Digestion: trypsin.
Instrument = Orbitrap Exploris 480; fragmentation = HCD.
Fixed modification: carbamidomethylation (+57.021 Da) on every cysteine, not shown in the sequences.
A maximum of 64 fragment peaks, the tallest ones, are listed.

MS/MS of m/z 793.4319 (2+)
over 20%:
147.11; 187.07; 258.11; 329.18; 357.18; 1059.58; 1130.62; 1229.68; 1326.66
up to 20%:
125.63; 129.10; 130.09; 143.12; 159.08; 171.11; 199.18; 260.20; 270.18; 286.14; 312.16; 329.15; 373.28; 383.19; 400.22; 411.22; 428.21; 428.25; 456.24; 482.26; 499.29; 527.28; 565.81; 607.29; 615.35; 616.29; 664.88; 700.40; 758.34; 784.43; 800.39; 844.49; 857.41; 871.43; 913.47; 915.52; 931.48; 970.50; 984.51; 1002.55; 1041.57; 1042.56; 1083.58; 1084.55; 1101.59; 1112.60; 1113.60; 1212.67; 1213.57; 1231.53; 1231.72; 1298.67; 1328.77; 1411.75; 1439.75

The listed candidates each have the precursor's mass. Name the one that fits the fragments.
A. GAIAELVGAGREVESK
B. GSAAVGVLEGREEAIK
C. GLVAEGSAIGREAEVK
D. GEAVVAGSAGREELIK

The answer is D. b and y ions matched to peaks: 2 for A, 6 for B, 6 for C and 22 for D.

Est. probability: 99%
Fragment assignments: 129.10: y1-H2O | 130.09: y1-NH3 | 143.12: internal-AV-CO | 147.11: y1 | 159.08: a2 | 171.11: internal-AV | 187.07: b2 | 258.11: b3 | 260.20: y2 | 270.18: internal-AVV | 329.18: a4 | 357.18: b4 | 373.28: y3 | 428.25: a5 | 456.24: b5 | 499.29: a6 | 527.28: b6 | 565.81: y11 2+ | 607.29: b13 2+ | 615.35: y12 2+ | 664.88: y13 2+ | 700.40: y14 2+ | 784.43: prec-H2O 2+ | 844.49: y7 | 915.52: y8 | 1002.55: y9 | 1041.57: y10-H2O | 1042.56: y10-NH3 | 1059.58: y10 | 1112.60: y11-H2O | 1113.60: y11-NH3 | 1130.62: y11 | 1212.67: y12-NH3 | 1213.57: b13 | 1229.68: y12 | 1298.67: a14 | 1326.66: b14 | 1411.75: a15 | 1439.75: b15